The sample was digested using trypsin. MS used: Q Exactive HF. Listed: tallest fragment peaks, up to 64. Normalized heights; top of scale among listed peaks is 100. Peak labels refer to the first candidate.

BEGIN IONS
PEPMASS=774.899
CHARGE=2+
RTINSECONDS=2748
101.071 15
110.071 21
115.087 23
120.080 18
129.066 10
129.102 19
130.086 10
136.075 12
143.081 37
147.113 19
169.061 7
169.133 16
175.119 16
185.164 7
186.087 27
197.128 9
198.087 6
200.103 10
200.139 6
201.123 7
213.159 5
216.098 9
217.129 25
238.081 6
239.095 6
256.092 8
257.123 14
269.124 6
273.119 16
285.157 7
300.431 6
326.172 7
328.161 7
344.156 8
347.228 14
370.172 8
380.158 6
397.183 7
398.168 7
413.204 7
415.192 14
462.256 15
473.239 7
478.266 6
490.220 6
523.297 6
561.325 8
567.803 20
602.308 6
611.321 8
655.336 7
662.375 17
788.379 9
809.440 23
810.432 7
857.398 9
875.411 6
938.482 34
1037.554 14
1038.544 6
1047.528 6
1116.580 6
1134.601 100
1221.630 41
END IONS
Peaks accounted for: 101.071 immonium Q, 115.087 a2, 129.066 internal-AG, 129.102 y1-18, 130.086 y1-17, 136.075 immonium Y, 143.081 b2, 147.113 y1, 186.087 internal-GQ, 198.087 internal-QS-18, 200.103 b3, 201.123 internal-TV, 216.098 internal-QS, 257.123 internal-AGQ, 273.119 internal-GQS, 326.172 internal-PLD, 328.161 b4, 344.156 internal-AGQS, 370.172 internal-GQSP, 397.183 b5-18, 398.168 b5-17, 413.204 internal-SPLD, 415.192 b5, 567.803 y10^2, 611.321 y11^2, 809.440 y7, 1037.554 y9, 1134.601 y10, 1221.630 y11
Potential peptides:
1. AAGQSPLDYTVEGLK | firm, 99%
Modifications: none
Elemental formula: C68H109N17O24
Explained intensity: 59%
Backbone bonds with an ion: 7 of 14
Observed mass: 1547.783 Da
Residues whose order the peaks leave open: L7-D8, Y9-L14